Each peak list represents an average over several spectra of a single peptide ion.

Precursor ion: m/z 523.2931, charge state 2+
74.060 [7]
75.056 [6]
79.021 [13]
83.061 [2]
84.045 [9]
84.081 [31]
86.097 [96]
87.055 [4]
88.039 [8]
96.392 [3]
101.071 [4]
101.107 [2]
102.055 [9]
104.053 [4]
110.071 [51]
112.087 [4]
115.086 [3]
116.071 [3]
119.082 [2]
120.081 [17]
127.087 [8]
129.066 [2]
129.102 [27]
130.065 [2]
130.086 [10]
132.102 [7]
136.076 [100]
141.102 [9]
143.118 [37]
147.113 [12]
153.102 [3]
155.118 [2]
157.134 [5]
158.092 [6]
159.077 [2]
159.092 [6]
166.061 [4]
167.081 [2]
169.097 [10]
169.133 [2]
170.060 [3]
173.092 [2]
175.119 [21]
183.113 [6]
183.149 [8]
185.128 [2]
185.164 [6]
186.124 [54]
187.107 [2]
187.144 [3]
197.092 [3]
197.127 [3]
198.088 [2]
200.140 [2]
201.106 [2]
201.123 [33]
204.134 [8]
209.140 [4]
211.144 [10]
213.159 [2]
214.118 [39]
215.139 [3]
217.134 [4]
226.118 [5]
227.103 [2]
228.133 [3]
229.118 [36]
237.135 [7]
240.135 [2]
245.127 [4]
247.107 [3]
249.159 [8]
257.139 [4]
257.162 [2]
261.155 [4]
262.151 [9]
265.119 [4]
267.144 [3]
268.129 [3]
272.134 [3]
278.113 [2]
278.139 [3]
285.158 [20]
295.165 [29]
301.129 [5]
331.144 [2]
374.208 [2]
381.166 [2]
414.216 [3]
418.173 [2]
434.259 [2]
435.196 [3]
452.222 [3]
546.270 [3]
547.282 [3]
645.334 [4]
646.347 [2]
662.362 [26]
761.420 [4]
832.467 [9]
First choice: NVAVPLYNR (prob. 0.99)
Elemental formula: C47H76N14O13
Intensity explained: 44%
Peaks accounted for:
- imm L/I, 86.097
- a1, 87.055
- imm R-NH3, 112.087
- imm Y, 136.076
- y1-NH3, 158.092
- VP-CO internal, 169.133
- y1, 175.119
- PL-CO internal, 183.149
- a2, 186.124
- b2-NH3, 197.092
- VP internal, 197.127
- PL internal, 211.144
- b2, 214.118
- a3, 257.162
- b3-H2O, 267.144
- b3-NH3, 268.129
- y2-NH3, 272.134
- YN internal, 278.113
- b3, 285.158
- PLY internal, 374.208
- y3-NH3, 435.196
- y3, 452.222
- y5-NH3, 645.334
- y5-NH3 13C, 646.347
- y5, 662.362
- y7, 832.467

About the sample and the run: Material from Escherichia coli was analysed. The spectra were recorded with HCD fragmentation.